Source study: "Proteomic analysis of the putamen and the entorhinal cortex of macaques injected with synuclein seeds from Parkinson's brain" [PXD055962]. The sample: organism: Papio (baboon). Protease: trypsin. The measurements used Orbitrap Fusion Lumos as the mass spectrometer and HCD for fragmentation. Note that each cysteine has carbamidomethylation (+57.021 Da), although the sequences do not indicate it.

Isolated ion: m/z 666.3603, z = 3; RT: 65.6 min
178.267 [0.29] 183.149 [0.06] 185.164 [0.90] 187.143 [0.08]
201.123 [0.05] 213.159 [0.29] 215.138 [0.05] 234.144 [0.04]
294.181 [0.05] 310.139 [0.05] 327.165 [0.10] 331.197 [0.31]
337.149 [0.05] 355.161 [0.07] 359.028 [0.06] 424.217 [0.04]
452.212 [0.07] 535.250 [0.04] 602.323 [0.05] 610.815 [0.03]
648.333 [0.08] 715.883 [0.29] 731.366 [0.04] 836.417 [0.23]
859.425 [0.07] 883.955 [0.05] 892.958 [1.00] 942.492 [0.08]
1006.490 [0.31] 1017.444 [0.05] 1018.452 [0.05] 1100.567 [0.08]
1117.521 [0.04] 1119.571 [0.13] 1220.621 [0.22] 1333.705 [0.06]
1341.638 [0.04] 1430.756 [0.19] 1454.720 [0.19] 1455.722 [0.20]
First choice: LVIN(-17.03)GSPITIFQERDPSK
Posterior probability: 70%
Also possible: other, 30%
Precursor neutral mass: 1996.059 Da
Fragment matches: 234.144 is y2, 331.197 is y3, 602.323 is y5, 731.366 is y6, 859.425 is y7, 1006.490 is y8, 1119.571 is y9, 1220.621 is y10, 610.815 is y10 2+, 1333.705 is y11, 1430.756 is y12, 715.883 is y12 2+, 836.417 is y15 2+, 892.958 is y16 2+, 942.492 is y17 2+, 213.159 is b2, 883.955 is y16-H2O 2+, 185.164 is a2, 187.143 is internal IT-CO, 215.138 is internal IT, 355.161 is internal IN(-17.03)GS